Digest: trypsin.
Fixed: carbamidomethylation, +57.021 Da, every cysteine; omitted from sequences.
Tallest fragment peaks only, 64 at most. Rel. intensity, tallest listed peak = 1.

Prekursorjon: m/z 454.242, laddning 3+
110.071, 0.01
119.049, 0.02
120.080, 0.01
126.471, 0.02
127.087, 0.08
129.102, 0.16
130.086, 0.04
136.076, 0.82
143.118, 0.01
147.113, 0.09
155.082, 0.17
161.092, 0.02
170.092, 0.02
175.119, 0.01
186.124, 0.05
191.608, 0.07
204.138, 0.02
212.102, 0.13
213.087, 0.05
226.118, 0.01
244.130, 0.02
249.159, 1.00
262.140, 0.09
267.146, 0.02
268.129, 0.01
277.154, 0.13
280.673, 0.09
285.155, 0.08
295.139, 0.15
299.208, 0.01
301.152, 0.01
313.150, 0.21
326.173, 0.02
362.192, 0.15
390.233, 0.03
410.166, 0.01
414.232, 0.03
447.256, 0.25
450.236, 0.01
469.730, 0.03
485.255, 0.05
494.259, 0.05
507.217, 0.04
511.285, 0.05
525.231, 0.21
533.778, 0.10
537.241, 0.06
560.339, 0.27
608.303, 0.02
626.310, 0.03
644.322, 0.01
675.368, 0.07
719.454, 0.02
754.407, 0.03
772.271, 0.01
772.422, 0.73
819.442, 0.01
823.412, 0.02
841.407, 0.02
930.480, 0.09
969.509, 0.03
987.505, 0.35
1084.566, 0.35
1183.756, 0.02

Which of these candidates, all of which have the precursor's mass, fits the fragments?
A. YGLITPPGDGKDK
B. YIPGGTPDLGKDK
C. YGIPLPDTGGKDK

YIPGGTPDLGKDK, candidate B. Matching b and y ions: 4 for A, 13 for B and 5 for C.

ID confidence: 99%
Fragment matches: a2 at 249.159, immonium Y at 136.076, y7 at 772.422, y10 at 987.505, y11 at 1084.566, y5 at 560.339, y4 at 447.256, internal PGGT at 313.150, internal PGGTPD at 525.231, internal PG at 155.082, y1-H2O at 129.102, y11 3+ at 362.192, b2 at 277.154, internal PGG at 212.102, y11-H2O 2+ at 533.778, y9 at 930.480, y1 at 147.113, y5 2+ at 280.673, y2 at 262.140, internal PG-CO at 127.087, y6 at 675.368, y10 2+ at 494.259, internal PDLGK at 511.285, y10-H2O 2+ at 485.255, internal GK at 186.124, internal PD at 213.087, y1-NH3 at 130.086, internal PDLGKD at 626.310, y10-H2O at 969.509, y7-H2O at 754.407, internal DLGK at 414.232, y3 at 390.233, y2-H2O at 244.130, internal PDL at 326.173, internal GKD at 301.152, internal LGK at 299.208